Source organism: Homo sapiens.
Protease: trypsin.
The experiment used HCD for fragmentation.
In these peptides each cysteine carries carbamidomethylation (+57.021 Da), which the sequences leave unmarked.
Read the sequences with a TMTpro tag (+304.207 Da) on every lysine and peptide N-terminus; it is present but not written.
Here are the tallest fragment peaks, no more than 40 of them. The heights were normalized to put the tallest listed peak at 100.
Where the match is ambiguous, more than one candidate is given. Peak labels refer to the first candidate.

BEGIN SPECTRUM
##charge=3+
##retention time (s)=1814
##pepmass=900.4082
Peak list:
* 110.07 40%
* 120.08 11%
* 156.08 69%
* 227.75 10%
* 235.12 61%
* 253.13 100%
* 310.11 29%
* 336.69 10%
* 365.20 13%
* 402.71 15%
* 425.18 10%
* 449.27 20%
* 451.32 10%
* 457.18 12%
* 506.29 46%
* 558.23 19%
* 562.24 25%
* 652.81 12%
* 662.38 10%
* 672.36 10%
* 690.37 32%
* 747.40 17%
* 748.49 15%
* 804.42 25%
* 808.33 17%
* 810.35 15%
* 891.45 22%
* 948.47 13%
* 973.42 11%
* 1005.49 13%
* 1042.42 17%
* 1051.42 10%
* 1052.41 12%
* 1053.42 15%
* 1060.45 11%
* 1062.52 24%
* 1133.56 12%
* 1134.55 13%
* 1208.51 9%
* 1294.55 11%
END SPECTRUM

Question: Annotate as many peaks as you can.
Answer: {"253.13": "y2", "156.08": "y1", "235.12": "y2-H2O", "506.29": "b3", "110.07": "imm(H)", "690.37": "b5", "310.11": "HGD internal", "804.42": "b7", "562.24": "y5", "1062.52": "b11", "891.45": "b8", "449.27": "b2", "747.40": "b6", "810.35": "y7", "948.47": "b9", "1005.49": "b10", "1134.55": "b12 isotope", "457.18": "FHGD internal", "1133.56": "b12", "973.42": "y8", "1294.55": "y11", "1060.45": "y9", "120.08": "imm(F)", "672.36": "b5-H2O", "425.18": "y4", "662.38": "a5"}

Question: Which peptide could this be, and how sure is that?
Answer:
  GSGPSGGSGGGANGTSFSYTFHGDPH	0.99

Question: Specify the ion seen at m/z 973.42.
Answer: Ion y8 is the peak at m/z 973.42: the last 8 residues (YTFHGDPH), charge 1+.

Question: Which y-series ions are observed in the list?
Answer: y1, y2, y4, y5, y7, y8, y9 and y11.